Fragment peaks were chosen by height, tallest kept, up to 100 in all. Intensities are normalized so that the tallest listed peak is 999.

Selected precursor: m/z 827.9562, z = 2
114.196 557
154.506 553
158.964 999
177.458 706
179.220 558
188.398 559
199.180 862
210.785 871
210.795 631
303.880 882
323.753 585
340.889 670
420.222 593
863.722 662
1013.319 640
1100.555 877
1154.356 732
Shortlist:
1. ILQSIGESSFFSVLK: 0.60
Precursor neutral mass: 1653.898 Da
Peaks accounted for: y10 = 1100.555 | a2 = 199.180

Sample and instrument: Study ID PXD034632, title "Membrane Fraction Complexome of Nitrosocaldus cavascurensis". The sample analysed here came from Candidatus Nitrosocaldus cavascurensis. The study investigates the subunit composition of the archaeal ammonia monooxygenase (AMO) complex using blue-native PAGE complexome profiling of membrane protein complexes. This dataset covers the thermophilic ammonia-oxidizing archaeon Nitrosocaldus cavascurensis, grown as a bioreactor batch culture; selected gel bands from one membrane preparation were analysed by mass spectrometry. Experimental condition: material: cell membrane fraction; medium: freshwater medium with 1 mM ammonium chloride and 1 mM pyruvate; setting: bioreactor batch culture at 68 °C, pH 7.0; extract: n-dodecyl-beta-D-maltoside solubilized membrane proteins, blue-native PAGE gel bands. Digested with trypsin. MS/MS acquired on Q Exactive HF. Processing: isotope clusters collapsed and converted to charge 1; other peaks left as measured.